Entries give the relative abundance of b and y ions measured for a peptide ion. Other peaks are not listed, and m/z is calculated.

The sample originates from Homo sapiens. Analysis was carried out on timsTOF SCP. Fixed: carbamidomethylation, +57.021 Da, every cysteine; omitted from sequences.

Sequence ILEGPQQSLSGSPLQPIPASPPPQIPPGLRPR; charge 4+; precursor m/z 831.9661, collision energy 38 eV
638.351  51% (b6)
741.931  80% (y14++)
790.457  100% (y15++)
846.999  42% (y16++)
853.441  42% (b8)
895.525  35% (y17++)
966.525  32% (b9)

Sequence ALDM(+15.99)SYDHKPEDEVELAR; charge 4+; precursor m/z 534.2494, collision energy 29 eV
246.156  27% (y2)
294.179  49% (y5++)
359.240  100% (y3)
447.191  32% (b4)
475.190  38% (b8++)
488.283  82% (y4)
529.262  65% (y9++)
534.223  35% (b5)
587.351  56% (y5)
593.309  29% (y10++)
652.285  65% (b11++)
661.839  38% (y11++)
697.286  20% (b6)
709.798  33% (b12++)
716.394  61% (y6)
719.352  45% (y12++)
774.320  58% (b13++)
800.884  38% (y13++)
823.854  28% (b14++)
831.421  24% (y7)
844.400  68% (y14++)
888.375  18% (b15++)
917.917  40% (y15++)
949.372  41% (b8)
975.431  40% (y16++)
1057.516  21% (y9)

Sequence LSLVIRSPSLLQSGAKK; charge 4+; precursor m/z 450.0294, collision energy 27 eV
275.208  66% (y2)
309.682  85% (y6++)
314.207  44% (b3)
403.266  67% (y4)
413.276  41% (b4)
490.298  70% (y5)
618.357  66% (y6)
636.375  58% (y12++)
692.917  100% (y13++)
731.441  87% (y7)
742.451  61% (y14++)
866.546  16% (b8)
953.578  55% (b9)
1028.610  32% (y10)
1066.662  48% (b10)

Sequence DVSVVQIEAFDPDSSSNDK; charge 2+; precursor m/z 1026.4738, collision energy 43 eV
401.203  47% (b4)
628.330  63% (b6)
741.414  34% (b7)
849.358  62% (y8)
1311.534  100% (y12)

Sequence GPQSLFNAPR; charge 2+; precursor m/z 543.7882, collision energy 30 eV
272.172  22% (y2)
283.140  12% (b3)
343.209  15% (y3)
370.172  19% (b4)
457.252  39% (y4)
483.256  17% (b5)
604.320  100% (y5)
717.404  35% (y6)
744.367  17% (b7)
804.436  48% (y7)
815.405  7% (b8)
932.495  13% (y8)